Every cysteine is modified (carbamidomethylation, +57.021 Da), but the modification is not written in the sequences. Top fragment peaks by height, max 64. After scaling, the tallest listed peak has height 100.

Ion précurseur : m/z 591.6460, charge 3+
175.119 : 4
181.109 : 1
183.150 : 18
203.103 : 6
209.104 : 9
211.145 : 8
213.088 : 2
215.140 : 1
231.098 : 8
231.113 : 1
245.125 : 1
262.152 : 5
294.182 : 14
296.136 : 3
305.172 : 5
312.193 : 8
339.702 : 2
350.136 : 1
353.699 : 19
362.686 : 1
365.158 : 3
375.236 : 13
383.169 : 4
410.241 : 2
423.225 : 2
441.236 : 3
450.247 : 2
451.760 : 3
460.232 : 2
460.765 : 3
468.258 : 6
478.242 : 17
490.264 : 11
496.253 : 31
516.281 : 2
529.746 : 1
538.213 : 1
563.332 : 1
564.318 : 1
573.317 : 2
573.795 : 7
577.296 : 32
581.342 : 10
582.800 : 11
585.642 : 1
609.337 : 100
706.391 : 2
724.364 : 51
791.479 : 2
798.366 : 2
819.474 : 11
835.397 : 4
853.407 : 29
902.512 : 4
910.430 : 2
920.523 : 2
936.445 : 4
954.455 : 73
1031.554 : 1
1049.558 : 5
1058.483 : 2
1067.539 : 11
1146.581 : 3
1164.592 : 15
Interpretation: HASSILPITEFSDISR
Confidence in the match: high
Formula: C78H125N21O26
Monoisotopic mass: 1771.9105 Da
Error: +3.2 ppm
Intensity explained: 96%
Cleavages seen: 14 of 15
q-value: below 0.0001
Measured neutral mass: 1771.916 Da
Residues whose order the peaks leave open: H1-A2
Marked peaks: 175.119 is y1; 262.152 is y2; 375.236 is y3; 490.264 is y4; 577.296 is y5; 724.364 is y6; 362.686 is y6^2; 853.407 is y7; 954.455 is y8; 1067.539 is y9; 1164.592 is y10; 582.800 is y10^2; 209.104 is b2; 296.136 is b3; 383.169 is b4; 496.253 is b5; 609.337 is b6; 305.172 is b6^2; 706.391 is b7; 353.699 is b7^2; 819.474 is b8; 410.241 is b8^2; 920.523 is b9; 460.765 is b9^2; 1049.558 is b10; 245.125 is y2-NH3; 835.397 is y7-H2O; 936.445 is y8-H2O; 1146.581 is y10-H2O; 573.795 is y10-H2O^2; 365.158 is b4-H2O; 478.242 is b5-H2O; 902.512 is b9-H2O; 451.760 is b9-H2O^2; 1031.554 is b10-H2O; 516.281 is b10-H2O^2; 181.109 is a2; 468.258 is a5; 581.342 is a6; 791.479 is a8; 585.642 is parent-H2O^3; 183.150 is internal-LP-CO; 203.103 is internal-TE-CO; 211.145 is internal-LP; 213.088 is internal-TE-H2O; 215.140 is internal-IT; 231.098 is internal-TE; 294.182 is internal-PIT-H2O; 312.193 is internal-PIT; 350.136 is internal-FSD; 441.236 is internal-PITE

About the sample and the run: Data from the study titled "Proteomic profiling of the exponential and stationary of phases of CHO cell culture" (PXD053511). The sample originates from Cricetulus griseus. Sample details: strain: CHO-K1GS (non-antibody producing); material: cell pellet; medium: CD FortiCHO with 4 mM L-glutamine; treatment: cycloheximide before harvest; dose: 100 µg/ml for 5 min; time: 96 h (exponential phase). The digestion used trypsin. The mass spectrometer used was Orbitrap Eclipse, with HCD as the fragmentation method.